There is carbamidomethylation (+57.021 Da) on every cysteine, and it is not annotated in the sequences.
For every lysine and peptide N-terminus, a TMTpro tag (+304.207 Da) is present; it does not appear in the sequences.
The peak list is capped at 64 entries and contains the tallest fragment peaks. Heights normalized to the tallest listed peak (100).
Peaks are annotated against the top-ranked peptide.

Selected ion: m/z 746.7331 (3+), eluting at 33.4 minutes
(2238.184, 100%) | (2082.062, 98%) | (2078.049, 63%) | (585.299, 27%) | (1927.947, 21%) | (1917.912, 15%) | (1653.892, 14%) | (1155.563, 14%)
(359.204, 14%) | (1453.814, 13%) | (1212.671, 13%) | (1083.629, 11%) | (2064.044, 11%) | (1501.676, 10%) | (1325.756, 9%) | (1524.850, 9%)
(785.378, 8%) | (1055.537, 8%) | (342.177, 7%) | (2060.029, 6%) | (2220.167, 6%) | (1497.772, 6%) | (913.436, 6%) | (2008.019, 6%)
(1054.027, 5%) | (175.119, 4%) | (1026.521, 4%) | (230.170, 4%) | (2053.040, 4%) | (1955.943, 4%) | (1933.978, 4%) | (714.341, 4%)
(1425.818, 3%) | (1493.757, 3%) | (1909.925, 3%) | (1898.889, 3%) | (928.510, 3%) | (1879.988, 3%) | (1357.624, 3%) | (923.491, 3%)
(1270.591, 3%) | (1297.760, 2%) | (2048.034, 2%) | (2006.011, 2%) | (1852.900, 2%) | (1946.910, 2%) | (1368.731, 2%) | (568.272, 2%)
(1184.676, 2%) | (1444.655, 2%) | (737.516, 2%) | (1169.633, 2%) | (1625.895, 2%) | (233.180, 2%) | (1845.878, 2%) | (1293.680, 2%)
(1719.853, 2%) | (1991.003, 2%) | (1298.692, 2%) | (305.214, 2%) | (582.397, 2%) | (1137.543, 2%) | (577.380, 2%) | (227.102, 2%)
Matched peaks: 175.119 y1, 305.214 intact tag, 342.177 y3-NH3, 359.204 y3, 568.272 y5-NH3, 585.299 y5, 714.341 y6, 737.516 b1, 785.378 y7, 913.436 y8, 1026.521 y9, 1083.629 b5, 1137.543 y10-H2O, 1155.563 y10, 1184.676 a6, 1212.671 b6, 1270.591 y11, 1297.760 a7, 1325.756 b7, 1357.624 y12, 1425.818 a8, 1444.655 y13, 1453.814 b8, 1501.676 y14, 1524.850 b9, 1625.895 a10, 1653.892 b10, 1879.988 b12, 2238.184 precursor
Candidate: KGSSDELQAEPEPSR (0.99)
Mods: only the fixed ones
Elemental formula: C82[13C]14H158N22[15N]4O34
Monoisotopic mass: 2237.1785 Da
Bond coverage: 12 of 14
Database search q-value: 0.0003
From protein: Discs large MAGUK scaffold protein 1 (Dlg1, A0A8I6GMS2)
Location: 38-52
Taxon: Rattus norvegicus
Order not shown by the fragments: P11-E12, P13-S14

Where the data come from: Sample species: Rattus norvegicus. Young adult (8 weeks) and aged (70 weeks) rats received ethanol or water by gavage every other day ten times, then were tested for spatial memory and behavioral flexibility. Hippocampal proteomes and phosphoproteomes were compared between ethanol- and water-treated rats within each age group using TMTpro multiplexing, with one plex per age group fractionated into many runs. The sample: material: hippocampus; time: young adult (8 weeks old at start); tmt mix: ethanol gavage and water gavage rats; fraction: 19. The proteins had been digested by trypsin. The measurements were made on Q Exactive HF.